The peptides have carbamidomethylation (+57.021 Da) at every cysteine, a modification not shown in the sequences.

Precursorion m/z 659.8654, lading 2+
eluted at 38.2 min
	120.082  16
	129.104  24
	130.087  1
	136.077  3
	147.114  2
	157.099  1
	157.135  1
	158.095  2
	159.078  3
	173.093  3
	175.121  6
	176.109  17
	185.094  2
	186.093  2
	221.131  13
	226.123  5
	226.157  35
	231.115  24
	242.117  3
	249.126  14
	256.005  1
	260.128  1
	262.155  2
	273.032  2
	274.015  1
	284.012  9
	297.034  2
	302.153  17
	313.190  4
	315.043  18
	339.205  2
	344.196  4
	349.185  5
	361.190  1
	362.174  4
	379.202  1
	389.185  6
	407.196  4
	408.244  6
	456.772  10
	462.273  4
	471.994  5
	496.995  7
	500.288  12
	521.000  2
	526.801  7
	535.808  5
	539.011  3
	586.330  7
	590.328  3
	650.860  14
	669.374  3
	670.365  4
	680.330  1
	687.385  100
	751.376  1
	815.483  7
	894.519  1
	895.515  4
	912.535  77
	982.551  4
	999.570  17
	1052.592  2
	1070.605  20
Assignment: FTASPKPQLSSR (0.99)
Molecular formula: C58H95N17O18
Calculated mass: 1317.7041 Da
Precursor mass error: +9.2 ppm
Bond coverage: 11 of 11
Protein match: T-box transcription factor TBX20 (TBX20, Q9UMR3)
Protein's organism: Homo sapiens
Measured neutral mass: 1317.716 Da
Explained peaks:
imm. F 120.082
int(SP-CO) 157.099
y1-NH3+ 158.095
int(AS) 159.078
int(TA) 173.093
y1+ 175.121
int(SP) 185.094
a2+ 221.131
int(PK) 226.157
b2-H2O+ 231.115
int(TAS-H2O) 242.117
b2+ 249.126
int(TAS) 260.128
y2+ 262.155
b3-H2O+ 302.153
int(SPK) 313.190
int(PQL) 339.205
y6++ 344.196
y3+ 349.185
a4+ 379.202
b4-H2O+ 389.185
b4+ 407.196
y7++ 408.244
y8++ 456.772
y4+ 462.273
y9++ 500.288
y10-H2O++ 526.801
y10++ 535.808
y11++ 586.330
y5+ 590.328
prec-H2O++ 650.860
y6-H2O+ 669.374
y6-NH3+ 670.365
y6+ 687.385
y7+ 815.483
y8-H2O+ 894.519
y8-NH3+ 895.515
y8+ 912.535
y9-NH3+ 982.551
y9+ 999.570
y10-H2O+ 1052.592
y10+ 1070.605

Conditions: The origin of the sample is Homo sapiens. The data were collected using HCD fragmentation.